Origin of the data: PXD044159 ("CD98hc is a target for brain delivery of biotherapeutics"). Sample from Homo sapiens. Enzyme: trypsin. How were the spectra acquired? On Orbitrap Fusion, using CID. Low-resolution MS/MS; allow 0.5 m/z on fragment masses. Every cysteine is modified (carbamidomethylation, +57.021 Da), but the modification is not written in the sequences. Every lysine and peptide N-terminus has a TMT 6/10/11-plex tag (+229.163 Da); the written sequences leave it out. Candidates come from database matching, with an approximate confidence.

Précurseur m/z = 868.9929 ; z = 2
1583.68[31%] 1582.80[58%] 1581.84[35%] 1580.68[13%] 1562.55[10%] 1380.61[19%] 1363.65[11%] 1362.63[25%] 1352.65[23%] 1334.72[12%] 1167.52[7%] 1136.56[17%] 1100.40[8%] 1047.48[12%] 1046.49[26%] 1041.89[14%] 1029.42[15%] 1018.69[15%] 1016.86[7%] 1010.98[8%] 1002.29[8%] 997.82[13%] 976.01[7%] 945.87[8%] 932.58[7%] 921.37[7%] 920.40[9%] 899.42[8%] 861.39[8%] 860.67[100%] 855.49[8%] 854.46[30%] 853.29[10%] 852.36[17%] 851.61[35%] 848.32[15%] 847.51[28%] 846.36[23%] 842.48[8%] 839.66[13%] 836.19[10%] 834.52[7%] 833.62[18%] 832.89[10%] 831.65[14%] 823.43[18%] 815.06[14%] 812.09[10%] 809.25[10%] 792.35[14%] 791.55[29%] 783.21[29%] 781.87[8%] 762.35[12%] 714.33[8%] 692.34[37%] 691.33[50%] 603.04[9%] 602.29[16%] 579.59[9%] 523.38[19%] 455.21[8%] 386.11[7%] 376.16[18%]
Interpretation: RSESQGTAPAFK, 0.99
Modified residues: only the fixed ones
Precursor mass error: +5.2 ppm
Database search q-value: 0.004
From protein: Myosin light chain kinase, smooth muscle (MYLK, Q15746)
Organism: Homo sapiens
Matched peaks: {"y1": 376.16, "b1": 386.11, "b2-H2O": 455.21, "y2": 523.38, "b3": 602.29, "y4": 691.33, "y5": 762.35, "y6-NH3 or a6": 846.36, "y7": 920.40, "b8-NH3": 1029.42, "b8": 1046.49, "b8 iso1": 1047.48, "y11-NH3": 1334.72}